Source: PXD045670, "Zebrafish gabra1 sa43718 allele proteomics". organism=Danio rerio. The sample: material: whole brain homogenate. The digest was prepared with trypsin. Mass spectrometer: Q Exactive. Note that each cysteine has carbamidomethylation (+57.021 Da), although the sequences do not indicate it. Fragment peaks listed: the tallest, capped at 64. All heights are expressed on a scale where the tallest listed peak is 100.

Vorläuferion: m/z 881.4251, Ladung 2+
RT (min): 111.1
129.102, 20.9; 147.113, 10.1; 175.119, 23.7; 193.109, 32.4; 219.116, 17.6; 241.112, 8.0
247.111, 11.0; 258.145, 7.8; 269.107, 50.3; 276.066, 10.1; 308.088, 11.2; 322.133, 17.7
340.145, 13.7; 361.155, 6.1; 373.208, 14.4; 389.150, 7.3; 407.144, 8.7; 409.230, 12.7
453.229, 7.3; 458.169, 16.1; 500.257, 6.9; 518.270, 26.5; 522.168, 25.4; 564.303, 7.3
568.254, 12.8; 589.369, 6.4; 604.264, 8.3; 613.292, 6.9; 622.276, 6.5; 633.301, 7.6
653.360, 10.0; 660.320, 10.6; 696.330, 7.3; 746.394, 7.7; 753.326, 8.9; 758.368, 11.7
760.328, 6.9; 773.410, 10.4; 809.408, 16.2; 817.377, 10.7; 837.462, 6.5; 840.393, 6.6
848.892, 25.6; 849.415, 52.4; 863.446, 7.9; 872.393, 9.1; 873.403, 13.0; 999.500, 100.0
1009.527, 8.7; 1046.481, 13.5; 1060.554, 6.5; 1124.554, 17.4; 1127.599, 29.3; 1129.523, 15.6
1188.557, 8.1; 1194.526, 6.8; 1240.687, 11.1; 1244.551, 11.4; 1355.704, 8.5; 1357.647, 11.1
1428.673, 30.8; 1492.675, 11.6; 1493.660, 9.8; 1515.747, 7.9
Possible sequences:
1) M[Oxidation]VCDIKPEIHANYR (high, 99%)
Molecular formula: C75H120N22O23S2 | Matched intensity: 33% | Bonds covered: 8 of 13 | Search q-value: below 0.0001 | From protein: V-type proton ATPase subunit G (atp6v1g1, Q6PBR5) | Taxon: Danio rerio | Precursor neutral mass: 1760.836 Da
Interpreted peaks: y1 = 175.12, a2 = 219.12, b2 = 247.11, CDI internal = 389.15, b3 = 407.14, b4-CH4SO = 458.17, y8²⁺ = 500.26, b4 = 522.17, y9²⁺ = 564.30, y5 = 660.32, y12²⁺ = 758.37, y6 = 773.41, y8 = 999.50, y9 = 1127.60, y10 = 1240.69, y11 = 1355.70, y12 = 1515.75
Probably co-isolated: HMALDM[Oxidation]GNEIDTQNR/2 at m/z 880.89, with b2 = 269.11, b3 = 340.15, b4 = 453.23, y4 = 518.27, b5 = 568.25, y9 = 1046.48, y13 = 1492.68